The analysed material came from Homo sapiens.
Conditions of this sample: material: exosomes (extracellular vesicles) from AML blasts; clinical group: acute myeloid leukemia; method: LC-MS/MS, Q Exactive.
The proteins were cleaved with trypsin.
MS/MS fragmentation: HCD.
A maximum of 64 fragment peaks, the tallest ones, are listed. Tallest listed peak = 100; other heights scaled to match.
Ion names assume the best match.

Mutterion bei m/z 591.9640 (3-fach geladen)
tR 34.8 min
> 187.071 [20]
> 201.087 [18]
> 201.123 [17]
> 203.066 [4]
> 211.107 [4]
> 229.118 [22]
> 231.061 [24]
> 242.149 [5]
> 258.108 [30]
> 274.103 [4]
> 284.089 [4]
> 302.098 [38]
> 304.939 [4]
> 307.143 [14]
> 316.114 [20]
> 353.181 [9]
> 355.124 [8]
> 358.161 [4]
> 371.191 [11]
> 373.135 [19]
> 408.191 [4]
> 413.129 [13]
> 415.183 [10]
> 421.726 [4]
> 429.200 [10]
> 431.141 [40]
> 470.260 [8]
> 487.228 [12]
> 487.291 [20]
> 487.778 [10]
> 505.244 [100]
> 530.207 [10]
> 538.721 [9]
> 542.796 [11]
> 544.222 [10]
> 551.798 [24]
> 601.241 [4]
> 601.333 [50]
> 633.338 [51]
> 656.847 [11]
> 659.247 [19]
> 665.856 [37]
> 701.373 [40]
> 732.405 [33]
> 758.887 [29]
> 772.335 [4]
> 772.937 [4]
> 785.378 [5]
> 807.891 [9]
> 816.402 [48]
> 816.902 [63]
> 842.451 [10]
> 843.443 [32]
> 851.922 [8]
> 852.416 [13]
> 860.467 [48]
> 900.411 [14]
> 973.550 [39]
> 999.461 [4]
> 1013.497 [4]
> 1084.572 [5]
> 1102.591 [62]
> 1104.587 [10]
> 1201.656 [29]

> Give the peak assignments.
[(187.071, "int AD"), (201.087, "int AE"), (201.123, "int EV-CO"), (203.066, "int DD-CO"), (211.107, "int EV-H2O"), (229.118, "int EV"), (231.061, "int DD"), (242.149, "int IQ"), (258.108, "b3"), (302.098, "int ADD"), (307.143, "y2"), (316.114, "int DAE"), (353.181, "int EIQ-H2O"), (355.124, "b4-H2O"), (358.161, "int EVE"), (371.191, "int EIQ"), (373.135, "b4"), (408.191, "y3"), (415.183, "int DAEV"), (421.726, "y7-H2O++"), (429.200, "int AEVE"), (431.141, "int DDAE"), (470.260, "int VEIQ"), (487.228, "y4-H2O"), (505.244, "y4"), (542.796, "y9-H2O++"), (551.798, "y9++"), (601.333, "y10++"), (633.338, "y5"), (656.847, "y11-H2O++"), (665.856, "y11++"), (701.373, "y12++"), (732.405, "y6"), (758.887, "y13++"), (807.891, "y14-NH3++"), (816.402, "y14++"), (816.902, "y14++ iso1"), (842.451, "y7-H2O"), (843.443, "y7-NH3"), (851.922, "y15++"), (860.467, "y7"), (973.550, "y8"), (1084.572, "y9-H2O"), (1102.591, "y9"), (1201.656, "y10")]

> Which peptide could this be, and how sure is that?
  AADDAEVEIQVKPTC[+57.0215]K, probability 99%

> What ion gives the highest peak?
m/z 505.244 is identified as y4, representing the last 4 residues (PTCK), charge 1+.